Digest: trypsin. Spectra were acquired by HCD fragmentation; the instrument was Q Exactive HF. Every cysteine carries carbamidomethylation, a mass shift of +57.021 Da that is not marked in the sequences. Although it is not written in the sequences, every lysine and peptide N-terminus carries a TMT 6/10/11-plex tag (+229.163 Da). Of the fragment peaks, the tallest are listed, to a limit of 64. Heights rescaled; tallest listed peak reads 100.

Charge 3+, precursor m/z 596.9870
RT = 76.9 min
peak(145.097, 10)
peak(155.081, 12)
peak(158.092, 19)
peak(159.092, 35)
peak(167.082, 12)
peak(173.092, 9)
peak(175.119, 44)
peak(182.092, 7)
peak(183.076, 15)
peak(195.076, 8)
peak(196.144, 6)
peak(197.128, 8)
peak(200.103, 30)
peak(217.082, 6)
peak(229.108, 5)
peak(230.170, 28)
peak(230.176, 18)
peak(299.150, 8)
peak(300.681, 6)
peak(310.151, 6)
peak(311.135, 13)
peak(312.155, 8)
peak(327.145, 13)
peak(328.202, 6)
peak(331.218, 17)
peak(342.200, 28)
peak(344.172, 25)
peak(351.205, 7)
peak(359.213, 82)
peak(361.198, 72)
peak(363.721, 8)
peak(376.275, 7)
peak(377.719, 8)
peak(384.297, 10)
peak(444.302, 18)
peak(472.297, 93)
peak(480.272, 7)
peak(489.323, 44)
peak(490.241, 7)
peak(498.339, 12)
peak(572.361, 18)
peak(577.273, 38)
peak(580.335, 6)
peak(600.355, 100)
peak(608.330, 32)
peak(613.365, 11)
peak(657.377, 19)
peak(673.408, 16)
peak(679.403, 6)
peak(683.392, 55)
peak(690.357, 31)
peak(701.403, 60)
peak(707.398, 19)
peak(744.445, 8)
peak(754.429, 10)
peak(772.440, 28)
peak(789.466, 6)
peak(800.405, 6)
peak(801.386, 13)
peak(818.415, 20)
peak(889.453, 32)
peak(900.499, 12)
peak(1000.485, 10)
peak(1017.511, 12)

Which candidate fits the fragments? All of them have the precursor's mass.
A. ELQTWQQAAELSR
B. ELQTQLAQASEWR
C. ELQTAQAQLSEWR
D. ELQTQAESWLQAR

C. Looking at matched b and y ions, we get 5 for A, 8 for B, 14 for C and 7 for D.

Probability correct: 99%
Explained peaks: 145.097 internal-TA-CO | 155.081 internal-TA-H2O | 158.092 y1-NH3+ | 159.092 imm. W | 173.092 internal-TA | 175.119 y1+ | 200.103 internal-AQ | 217.082 internal-SE | 230.170 intact tag | 331.218 a1+ | 344.172 y2-NH3+ | 359.213 b1+ | 361.198 y2+ | 444.302 a2+ | 472.297 b2+ | 490.241 y3+ | 572.361 a3+ | 577.273 y4+ | 600.355 b3+ | 673.408 a4+ | 683.392 b4-H2O+ | 690.357 y5+ | 701.403 b4+ | 744.445 a5+ | 754.429 b5-H2O+ | 772.440 b5+ | 800.405 y6-H2O+ | 801.386 y6-NH3+ | 818.415 y6+ | 889.453 y7+ | 900.499 b6+ | 1000.485 y8-NH3+ | 1017.511 y8+